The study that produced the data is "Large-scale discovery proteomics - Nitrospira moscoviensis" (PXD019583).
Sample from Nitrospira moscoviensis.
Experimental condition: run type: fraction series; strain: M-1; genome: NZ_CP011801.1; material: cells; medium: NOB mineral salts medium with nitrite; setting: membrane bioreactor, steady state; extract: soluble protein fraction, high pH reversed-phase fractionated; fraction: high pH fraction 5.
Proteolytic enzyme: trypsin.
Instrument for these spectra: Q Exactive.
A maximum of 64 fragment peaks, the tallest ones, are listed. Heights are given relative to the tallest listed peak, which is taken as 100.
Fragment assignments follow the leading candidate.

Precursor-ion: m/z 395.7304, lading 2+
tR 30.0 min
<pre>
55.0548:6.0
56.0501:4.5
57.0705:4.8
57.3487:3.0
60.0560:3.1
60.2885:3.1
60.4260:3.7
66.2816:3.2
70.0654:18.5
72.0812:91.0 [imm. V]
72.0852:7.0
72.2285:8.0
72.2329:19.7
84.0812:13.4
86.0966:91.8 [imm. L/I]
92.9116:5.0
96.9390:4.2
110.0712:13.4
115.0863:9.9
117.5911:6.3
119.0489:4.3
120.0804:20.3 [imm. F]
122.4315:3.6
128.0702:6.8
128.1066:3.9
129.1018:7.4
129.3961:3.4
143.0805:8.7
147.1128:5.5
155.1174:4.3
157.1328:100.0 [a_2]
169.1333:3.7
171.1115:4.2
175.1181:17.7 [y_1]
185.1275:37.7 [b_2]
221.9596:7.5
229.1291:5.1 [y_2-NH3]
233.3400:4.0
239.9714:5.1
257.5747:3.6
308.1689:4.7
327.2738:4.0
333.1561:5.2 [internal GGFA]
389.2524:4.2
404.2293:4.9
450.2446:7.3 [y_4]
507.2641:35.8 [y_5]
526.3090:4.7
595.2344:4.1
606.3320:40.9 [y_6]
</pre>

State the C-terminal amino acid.
R, that is, arginine.

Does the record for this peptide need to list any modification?
None.

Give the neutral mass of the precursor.
Take the m/z, subtract 1.00728, multiply what remains by 2, and you get 789.446 Da.

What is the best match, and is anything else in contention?
AIVGGFAR (confident)

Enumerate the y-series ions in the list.
y1, y4, y5 and y6.

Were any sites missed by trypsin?
There are none.

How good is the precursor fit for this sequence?
Since the calculated m/z is 395.7321, the error works out to -4.4 ppm.

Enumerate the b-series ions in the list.
b2.